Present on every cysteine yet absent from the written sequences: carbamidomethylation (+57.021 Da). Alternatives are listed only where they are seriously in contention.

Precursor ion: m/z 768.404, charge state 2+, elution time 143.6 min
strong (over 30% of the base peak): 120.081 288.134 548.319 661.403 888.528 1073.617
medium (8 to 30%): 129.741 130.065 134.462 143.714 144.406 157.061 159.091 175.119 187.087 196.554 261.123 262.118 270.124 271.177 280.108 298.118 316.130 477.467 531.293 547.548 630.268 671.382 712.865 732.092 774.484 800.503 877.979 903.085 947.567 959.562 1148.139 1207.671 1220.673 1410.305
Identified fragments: imm(F) (120.081) | imm(W) (159.091) | y1 (175.119) | int(PY) (261.123) | int(FN) (262.118) | y2-NH3 (271.177) | a2 (288.134) | b2-H2O (298.118) | b2 (316.130) | y4-NH3 (531.293) | y4 (548.319) | b5-H2O (630.268) | y5 (661.403) | y6 (774.484) | y7 (888.528) | y8 (959.562) | y9 (1073.617) | y10 (1220.673)
Possible identities:
1) EWFNANLLPYLR: 99%
Chemical formula: C74H106N18O18
Intensity explained: 70%
Bonds covered: 8 of 11
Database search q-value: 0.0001
Residues whose order the peaks leave open: E1-W2, P9-L11

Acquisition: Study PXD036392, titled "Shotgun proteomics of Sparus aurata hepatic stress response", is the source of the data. Biological source: Sparus aurata. Recorded for this sample: material: liver; trial: net handling; time: 45 days. Enzymatic digestion was performed using trypsin. What were the spectra measured on? Q Exactive.